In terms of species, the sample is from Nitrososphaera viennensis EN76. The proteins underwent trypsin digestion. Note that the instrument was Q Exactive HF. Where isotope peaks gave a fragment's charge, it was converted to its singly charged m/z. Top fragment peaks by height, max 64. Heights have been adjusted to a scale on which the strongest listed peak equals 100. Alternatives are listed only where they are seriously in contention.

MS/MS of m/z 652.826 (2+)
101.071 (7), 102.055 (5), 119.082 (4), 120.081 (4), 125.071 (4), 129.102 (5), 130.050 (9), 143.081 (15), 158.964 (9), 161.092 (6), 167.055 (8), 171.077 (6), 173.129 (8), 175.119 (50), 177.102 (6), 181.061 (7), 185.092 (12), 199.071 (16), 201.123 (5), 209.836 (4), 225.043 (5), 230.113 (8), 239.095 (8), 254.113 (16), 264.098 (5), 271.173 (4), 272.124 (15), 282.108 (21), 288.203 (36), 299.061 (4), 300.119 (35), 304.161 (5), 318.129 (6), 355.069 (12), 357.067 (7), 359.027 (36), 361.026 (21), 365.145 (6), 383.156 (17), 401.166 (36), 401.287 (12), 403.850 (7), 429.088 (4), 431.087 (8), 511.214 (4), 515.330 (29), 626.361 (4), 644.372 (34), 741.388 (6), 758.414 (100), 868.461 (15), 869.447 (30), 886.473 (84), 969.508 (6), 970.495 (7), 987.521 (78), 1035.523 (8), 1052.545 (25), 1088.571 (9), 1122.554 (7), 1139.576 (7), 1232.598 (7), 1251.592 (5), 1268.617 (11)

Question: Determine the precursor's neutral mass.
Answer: (m/z − 1.00728) × 2 = 1303.637 Da.

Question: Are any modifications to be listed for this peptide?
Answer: Yes. To report: acetylation on the N-terminus.

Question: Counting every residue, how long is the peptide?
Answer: Peptide length = 11 residues.

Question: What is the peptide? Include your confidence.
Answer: [+42.0106]-SSTTQNENILR - 99%

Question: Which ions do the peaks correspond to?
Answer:
101.071,imm. Q
102.055,a1
130.050,b1
175.119,y1
199.071,b2-H2O
230.113,int(TQ)
271.173,y2-NH3
288.203,y2
300.119,b3-H2O
318.129,b3
401.166,b4-H2O
401.287,y3
515.330,y4
626.361,y5-H2O
644.372,y5
741.388,y6-NH3
758.414,y6
868.461,y7-H2O
869.447,y7-NH3
886.473,y7
969.508,y8-H2O
970.495,y8-NH3
987.521,y8
1088.571,y9

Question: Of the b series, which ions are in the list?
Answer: b1 and b3.

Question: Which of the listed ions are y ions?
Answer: y1, y2, y3, y4, y5, y6, y7, y8 and y9.

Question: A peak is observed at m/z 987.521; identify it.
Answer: Identity of m/z 987.521: y8 - the last 8 residues (TQNENILR), charge 1+.

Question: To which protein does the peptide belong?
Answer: Protein translocase subunit SecY (secY, A0A060HJD1), residues 2 to 12.